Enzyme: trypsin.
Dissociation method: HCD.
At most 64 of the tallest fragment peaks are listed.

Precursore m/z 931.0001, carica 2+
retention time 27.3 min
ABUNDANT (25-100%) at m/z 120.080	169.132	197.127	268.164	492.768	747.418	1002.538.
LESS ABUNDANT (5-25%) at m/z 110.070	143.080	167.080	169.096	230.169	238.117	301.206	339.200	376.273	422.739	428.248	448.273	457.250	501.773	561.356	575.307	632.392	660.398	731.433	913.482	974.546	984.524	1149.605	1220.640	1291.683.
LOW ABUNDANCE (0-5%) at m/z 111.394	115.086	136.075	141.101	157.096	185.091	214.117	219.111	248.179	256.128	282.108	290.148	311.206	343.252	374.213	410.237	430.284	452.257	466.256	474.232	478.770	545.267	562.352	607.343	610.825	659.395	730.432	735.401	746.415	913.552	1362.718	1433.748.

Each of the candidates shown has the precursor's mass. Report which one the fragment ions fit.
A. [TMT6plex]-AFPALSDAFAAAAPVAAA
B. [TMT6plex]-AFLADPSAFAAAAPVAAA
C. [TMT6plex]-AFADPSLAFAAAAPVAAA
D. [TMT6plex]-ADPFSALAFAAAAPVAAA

Option B, [TMT6plex]-AFLADPSAFAAAAPVAAA. Matched ions (b and y): 9 for A, 12 for B, 9 for C and 8 for D.

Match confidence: confident
Ion assignments: 120.080 -> immonium F | 141.101 -> internal-AP-CO | 143.080 -> y2-H2O | 157.096 -> internal-PS-CO | 167.080 -> internal-PS-H2O | 169.096 -> internal-AP | 169.132 -> internal-PV-CO | 185.091 -> internal-PS | 197.127 -> internal-PV | 214.117 -> y3-H2O | 219.111 -> internal-AF | 230.169 -> intact tag | 238.117 -> internal-PSA-H2O | 256.128 -> internal-PSA | 268.164 -> internal-APV | 290.148 -> internal-AFA | 301.206 -> b1 | 339.200 -> internal-AAPV | 428.248 -> y5 | 448.273 -> b2 | 474.232 -> internal-PSAFA | 545.267 -> internal-PSAFAA | 561.356 -> b3 | 632.392 -> b4 | 747.418 -> b5 | 974.546 -> a8 | 984.524 -> b8-H2O | 1002.538 -> b8 | 1149.605 -> b9 | 1220.640 -> b10 | 1291.683 -> b11 | 1362.718 -> b12 | 1433.748 -> b13